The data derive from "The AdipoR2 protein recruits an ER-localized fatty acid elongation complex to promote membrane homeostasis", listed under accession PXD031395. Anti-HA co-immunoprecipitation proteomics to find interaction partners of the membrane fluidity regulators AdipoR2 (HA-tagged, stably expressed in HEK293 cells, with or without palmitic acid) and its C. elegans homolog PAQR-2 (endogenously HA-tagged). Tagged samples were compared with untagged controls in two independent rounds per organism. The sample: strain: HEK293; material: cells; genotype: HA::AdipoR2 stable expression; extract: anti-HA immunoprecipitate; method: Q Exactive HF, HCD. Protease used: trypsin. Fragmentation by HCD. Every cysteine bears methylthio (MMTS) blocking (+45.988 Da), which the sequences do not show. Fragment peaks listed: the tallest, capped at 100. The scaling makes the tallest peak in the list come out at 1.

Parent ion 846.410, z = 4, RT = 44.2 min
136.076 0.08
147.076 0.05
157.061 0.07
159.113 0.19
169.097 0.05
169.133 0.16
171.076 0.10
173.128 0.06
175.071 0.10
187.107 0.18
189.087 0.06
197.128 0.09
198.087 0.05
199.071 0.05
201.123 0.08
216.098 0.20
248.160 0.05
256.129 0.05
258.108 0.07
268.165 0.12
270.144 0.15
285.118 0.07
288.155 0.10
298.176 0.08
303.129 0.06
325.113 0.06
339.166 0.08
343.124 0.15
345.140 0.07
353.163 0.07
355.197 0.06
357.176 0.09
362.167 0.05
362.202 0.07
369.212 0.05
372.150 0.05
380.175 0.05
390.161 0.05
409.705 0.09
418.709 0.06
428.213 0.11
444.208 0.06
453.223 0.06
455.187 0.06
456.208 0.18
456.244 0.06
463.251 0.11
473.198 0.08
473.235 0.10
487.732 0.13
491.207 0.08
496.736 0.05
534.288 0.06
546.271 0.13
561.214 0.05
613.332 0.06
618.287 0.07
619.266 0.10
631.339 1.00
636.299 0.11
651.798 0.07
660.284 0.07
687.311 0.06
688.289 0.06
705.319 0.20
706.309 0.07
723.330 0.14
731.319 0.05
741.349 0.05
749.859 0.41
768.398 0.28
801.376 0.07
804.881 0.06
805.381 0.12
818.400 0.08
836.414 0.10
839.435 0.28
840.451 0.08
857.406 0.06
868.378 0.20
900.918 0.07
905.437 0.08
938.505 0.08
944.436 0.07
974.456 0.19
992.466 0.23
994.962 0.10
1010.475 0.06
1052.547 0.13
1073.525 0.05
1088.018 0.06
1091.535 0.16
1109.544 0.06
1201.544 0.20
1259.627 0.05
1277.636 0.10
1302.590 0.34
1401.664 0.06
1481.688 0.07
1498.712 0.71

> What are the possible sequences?
QSSGLYSLSSVVSVTSSSQPVTCNVAHPATNTK
Confidence in the match: 99%

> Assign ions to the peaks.
136.076 -> imm. Y; 147.076 -> int SS-CO; 157.061 -> int SS-H2O; 159.113 -> int SV-CO; 169.097 -> int PA; 169.133 -> int PV-CO; 171.076 -> int TS-H2O; 173.128 -> int SL-CO; 175.071 -> int SS; 187.107 -> int SV; 189.087 -> int TS; 197.128 -> int PV; 198.087 -> b(2)-H2O; 199.071 -> b(2)-NH3; 201.123 -> int SL; 216.098 -> b(2); 248.160 -> y(2); 270.144 -> int PAT; 285.118 -> b(3)-H2O; 288.155 -> int SLS; 298.176 -> int PVT; 303.129 -> b(3); 343.124 -> b(4)-NH3; 362.202 -> y(3); 390.161 -> int SSSQ; 456.208 -> b(5)-NH3; 463.251 -> y(4); 473.235 -> b(5); 534.288 -> y(5); 561.214 -> int PVTCN; 613.332 -> y(6)-H2O; 618.287 -> b(6)-H2O; 619.266 -> b(6)-NH3; 631.339 -> y(6); 636.299 -> b(6); 651.798 -> y(12)++; 660.284 -> int PVTCNV; 705.319 -> b(7)-H2O; 706.309 -> b(7)-NH3; 723.330 -> b(7); 741.349 -> y(14)-NH3++; 749.859 -> y(14)++; 768.398 -> y(7); 804.881 -> y(15)-H2O++; 805.381 -> y(15)-NH3++; 818.400 -> b(8)-H2O; 836.414 -> b(8); 839.435 -> y(8); 857.406 -> y(16)++; 900.918 -> y(17)++; 905.437 -> b(9)-H2O; 938.505 -> y(9); 944.436 -> y(18)++; 992.466 -> b(10)-H2O; 994.962 -> y(19)++; 1010.475 -> b(10); 1052.547 -> y(10); 1088.018 -> y(21)++; 1091.535 -> b(11)-H2O; 1109.544 -> b(11); 1201.544 -> y(11); 1277.636 -> b(13)-H2O; 1302.590 -> y(12); 1401.664 -> y(13); 1481.688 -> y(14)-NH3; 1498.712 -> y(14)

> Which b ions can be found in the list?
b2, b3, b5, b6, b7, b8, b10 and b11.

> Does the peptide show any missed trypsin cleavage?
The peptide contains none.

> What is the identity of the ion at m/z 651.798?
m/z 651.798 corresponds to y(12)++, i.e. the last 12 residues (TCNVAHPATNTK), charge 2+.

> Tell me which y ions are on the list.
y2, y3, y4, y5, y6, y7, y8, y9, y10, y11, y12, y13, y14, y16, y17, y18, y19 and y21.